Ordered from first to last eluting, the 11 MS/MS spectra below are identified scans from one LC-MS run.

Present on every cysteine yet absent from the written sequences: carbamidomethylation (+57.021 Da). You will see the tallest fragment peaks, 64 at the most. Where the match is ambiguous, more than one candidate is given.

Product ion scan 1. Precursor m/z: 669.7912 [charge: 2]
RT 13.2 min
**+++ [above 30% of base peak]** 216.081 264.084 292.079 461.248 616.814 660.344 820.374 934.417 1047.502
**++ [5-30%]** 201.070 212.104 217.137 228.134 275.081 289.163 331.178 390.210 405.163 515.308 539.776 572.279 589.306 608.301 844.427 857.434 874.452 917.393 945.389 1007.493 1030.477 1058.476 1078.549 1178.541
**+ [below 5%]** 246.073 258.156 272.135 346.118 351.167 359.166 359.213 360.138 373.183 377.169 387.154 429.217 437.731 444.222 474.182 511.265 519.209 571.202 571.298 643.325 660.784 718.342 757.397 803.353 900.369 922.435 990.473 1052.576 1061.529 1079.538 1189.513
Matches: {"CMLNCAQATNR": "near certain, 99%"}
Bond coverage: 9 of 10
Organism: Galleria mellonella
Measured neutral mass: 1337.568 Da
Residues whose order the peaks leave open: N10-R11
Assigned peaks: 228.134 (int. LN) | 264.084 (a2) | 272.135 (y2-17) | 275.081 (int. NC) | 289.163 (y2) | 292.079 (b2) | 346.118 (int. NCA) | 373.183 (y3-17) | 377.169 (a3) | 387.154 (b3-18) | 390.210 (y3) | 405.163 (b3) | 444.222 (y4-17) | 461.248 (y4) | 519.209 (b4) | 571.298 (y5-18) | 572.279 (y5-17) | 589.306 (y5) | 660.344 (y6) | 660.784 (precursor-18^2) | 803.353 (y7-17) | 820.374 (y7) | 917.393 (y8-17) | 934.417 (y8) | 1030.477 (y9-17) | 1047.502 (y9) | 1178.541 (y10)

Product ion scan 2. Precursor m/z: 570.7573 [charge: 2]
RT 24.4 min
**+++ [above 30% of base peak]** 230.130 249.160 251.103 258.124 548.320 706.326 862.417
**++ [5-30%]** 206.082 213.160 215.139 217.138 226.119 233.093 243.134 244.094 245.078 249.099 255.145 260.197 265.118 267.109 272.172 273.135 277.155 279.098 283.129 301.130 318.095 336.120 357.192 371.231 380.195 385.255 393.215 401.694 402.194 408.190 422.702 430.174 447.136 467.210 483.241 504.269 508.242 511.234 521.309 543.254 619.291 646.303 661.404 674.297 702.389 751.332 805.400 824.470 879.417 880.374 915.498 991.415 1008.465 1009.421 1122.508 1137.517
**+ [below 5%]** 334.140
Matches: {"DYGVSDDELK": "near certain, 99%"}
Bond coverage: 6 of 9
Measured neutral mass: 1139.500 Da
Residues whose order the peaks leave open: D1-Y2, D7-E8, L9-K10
Assigned peaks: 251.103 (a2) | 260.197 (y2) | 279.098 (b2) | 318.095 (int. SDD) | 336.120 (b3) | 371.231 (y3-18) | 422.702 (y8-18^2) | 447.136 (int. SDDE) | 504.269 (y4) | 619.291 (y5) | 706.326 (y6) | 805.400 (y7) | 862.417 (y8)

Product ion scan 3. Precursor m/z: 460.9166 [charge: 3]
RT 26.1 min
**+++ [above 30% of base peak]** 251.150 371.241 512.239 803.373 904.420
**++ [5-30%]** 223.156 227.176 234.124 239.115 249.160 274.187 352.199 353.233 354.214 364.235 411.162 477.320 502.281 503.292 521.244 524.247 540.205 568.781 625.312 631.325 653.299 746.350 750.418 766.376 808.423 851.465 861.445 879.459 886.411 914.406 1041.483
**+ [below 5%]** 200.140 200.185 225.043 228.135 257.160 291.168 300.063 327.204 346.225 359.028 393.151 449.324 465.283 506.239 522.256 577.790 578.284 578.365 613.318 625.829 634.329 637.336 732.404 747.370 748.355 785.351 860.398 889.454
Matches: {"ILLHTGDEMPVR": "near certain, 99%"}
Bond coverage: 10 of 11
Organism: Galleria mellonella
Measured neutral mass: 1379.728 Da
Residues whose order the peaks leave open: V11-R12
Assigned peaks: 223.156 (int. LH-28) | 227.176 (b2) | 239.115 (int. HT) | 251.150 (int. LH) | 257.160 (y2-17) | 274.187 (y2) | 352.199 (int. LHT) | 353.233 (y3-18) | 354.214 (y3-17) | 364.235 (int. LLH) | 371.241 (y3) | 411.162 (int. HTGD) | 449.324 (a4) | 465.283 (int. LLHT) | 477.320 (b4) | 502.281 (y4) | 512.239 (y9-18^2) | 521.244 (y9^2) | 568.781 (y10-18^2) | 577.790 (y10^2) | 578.365 (b5) | 613.318 (y5-18) | 631.325 (y5) | 634.329 (y11^2) | 732.404 (b7-18) | 746.350 (y6) | 750.418 (b7) | 803.373 (y7) | 851.465 (a8) | 861.445 (b8-18) | 879.459 (b8) | 886.411 (y8-18) | 904.420 (y8) | 1041.483 (y9)

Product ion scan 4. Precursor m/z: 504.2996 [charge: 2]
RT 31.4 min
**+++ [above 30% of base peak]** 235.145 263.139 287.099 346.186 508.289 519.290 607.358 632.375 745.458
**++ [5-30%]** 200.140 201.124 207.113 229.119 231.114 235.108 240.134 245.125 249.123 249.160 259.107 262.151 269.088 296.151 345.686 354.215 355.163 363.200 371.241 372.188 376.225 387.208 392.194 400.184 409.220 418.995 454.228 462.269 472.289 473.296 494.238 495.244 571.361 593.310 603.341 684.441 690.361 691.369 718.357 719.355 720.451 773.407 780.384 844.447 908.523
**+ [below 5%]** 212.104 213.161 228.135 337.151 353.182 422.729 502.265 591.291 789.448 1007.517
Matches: {"VYLIGVTSR": "near certain, 99%"}
Bond coverage: 7 of 8
Measured neutral mass: 1006.585 Da
Residues whose order the peaks leave open: S8-R9
Assigned peaks: 235.145 (a2) | 262.151 (y2) | 263.139 (b2) | 363.200 (y3) | 376.225 (b3) | 462.269 (y4) | 502.265 (y5-17) | 519.290 (y5) | 632.375 (y6) | 745.458 (y7) | 908.523 (y8)

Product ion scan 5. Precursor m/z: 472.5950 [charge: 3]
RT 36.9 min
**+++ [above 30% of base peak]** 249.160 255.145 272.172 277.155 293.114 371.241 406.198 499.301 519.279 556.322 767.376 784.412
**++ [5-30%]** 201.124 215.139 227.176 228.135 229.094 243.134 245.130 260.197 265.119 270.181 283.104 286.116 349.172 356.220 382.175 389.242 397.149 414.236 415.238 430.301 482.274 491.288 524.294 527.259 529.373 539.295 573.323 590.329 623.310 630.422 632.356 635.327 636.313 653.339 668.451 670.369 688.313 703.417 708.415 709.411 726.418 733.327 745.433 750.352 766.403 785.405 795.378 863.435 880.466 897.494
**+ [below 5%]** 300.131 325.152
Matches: {"IYELLNNGQVPR": "near certain, 99%"}
Bond coverage: 9 of 11
Organism: Galleria mellonella
Measured neutral mass: 1414.763 Da
Residues whose order the peaks leave open: I1-Y2, P11-R12
Assigned peaks: 215.139 (int. EL-28) | 227.176 (int. LL) | 228.135 (int. LN) | 229.094 (int. NN) | 243.134 (int. EL) | 249.160 (a2) | 255.145 (y2-17) | 265.119 (int. YE-28) | 272.172 (y2) | 277.155 (b2) | 286.116 (int. NNG) | 293.114 (int. YE) | 300.131 (int. NGQ) | 356.220 (int. ELL) | 371.241 (y3) | 406.198 (b3) | 482.274 (y4-17) | 491.288 (a4) | 499.301 (y4) | 519.279 (b4) | 539.295 (y5-17) | 556.322 (y5) | 653.339 (y6-17) | 670.369 (y6) | 767.376 (y7-17) | 784.412 (y7) | 880.466 (y8-17) | 897.494 (y8)

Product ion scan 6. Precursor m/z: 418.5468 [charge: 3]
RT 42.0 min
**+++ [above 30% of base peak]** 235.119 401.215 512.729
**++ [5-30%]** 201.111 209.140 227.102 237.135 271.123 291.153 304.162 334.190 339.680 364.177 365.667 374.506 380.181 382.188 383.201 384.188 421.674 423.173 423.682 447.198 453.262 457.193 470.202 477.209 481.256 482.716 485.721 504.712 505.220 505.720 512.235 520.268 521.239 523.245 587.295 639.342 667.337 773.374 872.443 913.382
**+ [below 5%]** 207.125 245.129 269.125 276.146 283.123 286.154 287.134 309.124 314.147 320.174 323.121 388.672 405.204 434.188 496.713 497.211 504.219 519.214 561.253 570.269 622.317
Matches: {"FPHVWWPER": "near certain, 99%"}
Bond coverage: 6 of 8
Organism: Galleria mellonella
Measured neutral mass: 1252.619 Da
Residues whose order the peaks leave open: F1-P2, E8-R9
Assigned peaks: 201.111 (y3^2) | 245.129 (b2) | 286.154 (y2-18) | 287.134 (y2-17) | 304.162 (y2) | 334.190 (int. PHV) | 364.177 (b3-18) | 382.188 (b3) | 383.201 (y3-18) | 384.188 (y3-17) | 401.215 (y3) | 453.262 (a4) | 481.256 (b4) | 520.268 (int. PHVW) | 570.269 (y4-17) | 587.295 (y4) | 639.342 (a5) | 667.337 (b5) | 773.374 (y5) | 872.443 (y6)

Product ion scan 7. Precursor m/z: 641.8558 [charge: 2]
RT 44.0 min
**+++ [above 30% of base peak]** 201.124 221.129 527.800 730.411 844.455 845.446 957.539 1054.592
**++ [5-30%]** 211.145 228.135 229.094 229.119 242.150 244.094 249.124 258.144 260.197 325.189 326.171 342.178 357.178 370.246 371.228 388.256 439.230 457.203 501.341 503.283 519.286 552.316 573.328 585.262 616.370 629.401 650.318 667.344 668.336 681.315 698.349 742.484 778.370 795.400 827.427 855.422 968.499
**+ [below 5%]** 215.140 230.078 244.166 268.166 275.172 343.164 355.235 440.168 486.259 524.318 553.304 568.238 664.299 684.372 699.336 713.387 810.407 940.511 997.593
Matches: {"DLPINNLDQLK": "near certain, 99%"}
Bond coverage: 8 of 10
Organism: Galleria mellonella
Measured neutral mass: 1281.697 Da
Residues whose order the peaks leave open: D1-L2, L10-K11
Assigned peaks: 201.124 (a2) | 211.145 (int. LP) | 228.135 (int. IN) | 229.094 (int. NN) | 229.119 (b2) | 242.150 (int. QL) | 244.094 (int. DQ) | 260.197 (y2) | 325.189 (int. PIN) | 326.171 (b3) | 342.178 (int. INN) | 343.164 (int. NLD) | 357.178 (int. LDQ) | 370.246 (y3-18) | 371.228 (y3-17) | 388.256 (y3) | 439.230 (int. PINN) | 457.203 (int. NNLD) | 486.259 (y4-17) | 503.283 (y4) | 519.286 (y9-17^2) | 527.800 (y9^2) | 552.316 (int. PINNL) | 553.304 (b5) | 616.370 (y5) | 650.318 (b6-17) | 667.344 (b6) | 713.387 (y6-17) | 730.411 (y6) | 827.427 (y7-17) | 844.455 (y7) | 940.511 (y8-17) | 957.539 (y8) | 1054.592 (y9)

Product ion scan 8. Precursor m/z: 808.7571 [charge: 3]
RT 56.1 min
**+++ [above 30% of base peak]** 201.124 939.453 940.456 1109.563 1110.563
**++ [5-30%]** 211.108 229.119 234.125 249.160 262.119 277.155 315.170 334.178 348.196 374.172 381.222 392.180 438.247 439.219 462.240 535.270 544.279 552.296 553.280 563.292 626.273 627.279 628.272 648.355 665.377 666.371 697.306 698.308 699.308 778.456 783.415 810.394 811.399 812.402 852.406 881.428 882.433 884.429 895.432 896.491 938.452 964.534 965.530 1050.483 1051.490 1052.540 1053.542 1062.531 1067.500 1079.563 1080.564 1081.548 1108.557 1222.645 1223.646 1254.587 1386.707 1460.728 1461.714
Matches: {"TVFLQHGIFGSSADWIINGPHK": "near certain, 99%"}
Bond coverage: 11 of 21
Organism: Galleria mellonella
Measured neutral mass: 2423.249 Da
Residues whose order the peaks leave open: T1-V2, L4-G7, F9-A13, P20-K22
Assigned peaks: 201.124 (b2) | 348.196 (b3) | 381.222 (y3) | 438.247 (y4) | 535.270 (y5-17) | 552.296 (y5) | 648.355 (y6-17) | 665.377 (y6) | 778.456 (y7) | 783.415 (b7) | 812.402 (y15-18^2) | 896.491 (b8) | 964.534 (y8) | 965.530 (y8 iso1) | 1062.531 (y9-17) | 1079.563 (y9) | 1080.564 (y9 iso1) | 1460.728 (b14)

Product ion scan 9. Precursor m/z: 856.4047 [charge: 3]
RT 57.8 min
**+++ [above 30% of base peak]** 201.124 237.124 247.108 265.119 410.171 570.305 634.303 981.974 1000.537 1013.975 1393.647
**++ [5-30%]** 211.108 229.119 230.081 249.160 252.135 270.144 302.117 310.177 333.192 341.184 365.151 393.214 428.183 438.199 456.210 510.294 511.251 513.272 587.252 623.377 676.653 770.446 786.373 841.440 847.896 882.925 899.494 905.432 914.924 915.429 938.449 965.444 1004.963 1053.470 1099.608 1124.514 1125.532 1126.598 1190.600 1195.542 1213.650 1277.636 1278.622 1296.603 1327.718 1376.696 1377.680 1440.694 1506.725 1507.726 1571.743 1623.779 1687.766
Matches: {"YTYIPTAADMYSTALRDPGM[+15.9949]WK": "very likely, 95%"}
Bond coverage: 12 of 21
Organism: Galleria mellonella
Measured neutral mass: 2566.192 Da
Residues whose order the peaks leave open: Y1-T2, A7-D9, T13-L15, R16-D17, P18-M20, W21-K22
Assigned peaks: 237.124 (a2) | 247.108 (b2-18) | 252.135 (int. PTA-18) | 265.119 (b2) | 270.144 (int. PTA) | 302.117 (int. PGM[+15.9949]) | 333.192 (y2) | 341.184 (int. PTAA) | 410.171 (b3-18) | 428.183 (b3) | 456.210 (int. PTAAD) | 570.305 (y5-64) | 587.252 (int. PTAADM) | 634.303 (y5) | 786.373 (y13^2) | 882.925 (y16-64^2) | 905.432 (y7) | 914.924 (y16^2) | 915.429 (y16^2 iso1) | 965.444 (y17^2) | 981.974 (y18-64^2) | 1004.963 (y18-18^2) | 1013.975 (y18^2) | 1126.598 (y10-64) | 1190.600 (y10) | 1277.636 (y11) | 1376.696 (y12-64) | 1440.694 (y12) | 1571.743 (y13)

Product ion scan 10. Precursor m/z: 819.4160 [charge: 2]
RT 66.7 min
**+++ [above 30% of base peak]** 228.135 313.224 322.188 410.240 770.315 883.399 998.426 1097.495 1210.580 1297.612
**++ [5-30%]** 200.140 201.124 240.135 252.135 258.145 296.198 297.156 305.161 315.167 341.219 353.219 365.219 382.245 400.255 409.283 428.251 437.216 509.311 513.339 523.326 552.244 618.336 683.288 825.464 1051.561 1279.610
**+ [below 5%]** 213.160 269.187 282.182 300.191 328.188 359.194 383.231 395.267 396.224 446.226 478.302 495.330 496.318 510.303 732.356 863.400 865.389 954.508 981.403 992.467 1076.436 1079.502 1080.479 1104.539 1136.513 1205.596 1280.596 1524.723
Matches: {"LGGISIVDLSMDDFR": "near certain, 99%"}
Bond coverage: 11 of 14
Measured neutral mass: 1636.817 Da
Residues whose order the peaks leave open: L1-G3, F14-R15
Assigned peaks: 200.140 (a3) | 201.124 (int. IS) | 213.160 (int. IV) | 228.135 (b3) | 240.135 (int. GIS-18) | 258.145 (int. GIS) | 282.182 (int. SIV-18) | 300.191 (int. SIV) | 305.161 (y2-17) | 313.224 (a4) | 315.167 (int. GGIS) | 322.188 (y2) | 328.188 (int. IVD) | 341.219 (b4) | 400.255 (a5) | 410.240 (b5-18) | 428.251 (b5) | 437.216 (y3) | 523.326 (b6-18) | 552.244 (y4) | 683.288 (y5) | 770.315 (y6) | 865.389 (y7-18) | 883.399 (y7) | 981.403 (y8-17) | 998.426 (y8) | 1097.495 (y9) | 1210.580 (y10) | 1279.610 (y11-18) | 1280.596 (y11-17) | 1297.612 (y11)

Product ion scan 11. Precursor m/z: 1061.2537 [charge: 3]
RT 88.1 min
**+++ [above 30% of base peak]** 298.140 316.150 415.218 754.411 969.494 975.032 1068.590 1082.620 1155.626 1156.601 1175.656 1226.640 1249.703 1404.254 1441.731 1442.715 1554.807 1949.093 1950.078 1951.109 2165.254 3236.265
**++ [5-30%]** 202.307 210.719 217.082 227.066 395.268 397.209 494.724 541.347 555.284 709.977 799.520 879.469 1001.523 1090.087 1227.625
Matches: {"ESVVLSAFSVLTPLALLSQASVGASHDELLK": "very likely, 90%"}
Bond coverage: 9 of 30
Measured neutral mass: 3180.739 Da
Residues whose order the peaks leave open: E1-S2, L5-T12, P13-L16, S18-Q19, A20-V22, G23-S25, H26-K31
Assigned peaks: 217.082 (b2) | 298.140 (b3-18) | 316.150 (b3) | 395.268 (int. PLAL) | 397.209 (b4-18) | 415.218 (b4) | 754.411 (y6) | 969.494 (y9) | 975.032 (y19^2) | 1001.523 (b10-18) | 1226.640 (y12) | 1441.731 (y14) | 1554.807 (y15) | 1949.093 (y19)

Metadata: Organism(s): Galleria mellonella. Sample conditions: material: saliva; time: larva; medium: beeswax. enzyme=trypsin. What were the spectra measured on? Q Exactive HF.